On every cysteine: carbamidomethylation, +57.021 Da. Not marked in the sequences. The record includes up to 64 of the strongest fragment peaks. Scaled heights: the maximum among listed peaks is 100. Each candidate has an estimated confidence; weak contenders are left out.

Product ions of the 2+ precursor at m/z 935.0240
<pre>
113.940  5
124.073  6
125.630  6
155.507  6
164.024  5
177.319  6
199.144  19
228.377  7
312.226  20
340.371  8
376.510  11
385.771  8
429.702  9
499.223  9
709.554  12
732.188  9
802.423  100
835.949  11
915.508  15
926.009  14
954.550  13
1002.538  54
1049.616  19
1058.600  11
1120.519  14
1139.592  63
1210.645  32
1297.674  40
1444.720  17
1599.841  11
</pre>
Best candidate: VVILFSAHSLPMSVVNR, 0.99
Backbone bonds with an ion: 9 of 16; Taxon: Homo sapiens; Order taken from the database: P11-R17
What each peak is:
<pre>
113.940  5 n/a
124.073  6 n/a
125.630  6 n/a
155.507  6 n/a
164.024  5 n/a
177.319  6 n/a
199.144  19 b2
228.377  7 n/a
312.226  20 b3
340.371  8 n/a
376.510  11 n/a
385.771  8 n/a
429.702  9 n/a
499.223  9 n/a
709.554  12 n/a
732.188  9 n/a
802.423  100 y7
835.949  11 y15²⁺
915.508  15 y8
926.009  14 parent-H2O²⁺
954.550  13 b9
1002.538  54 y9
1049.616  19 b10-H2O
1058.600  11 n/a
1120.519  14 n/a
1139.592  63 y10
1210.645  32 y11
1297.674  40 y12
1444.720  17 y13
1599.841  11 n/a
</pre>

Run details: Sample organism: Homo sapiens. Fragmentation: HCD.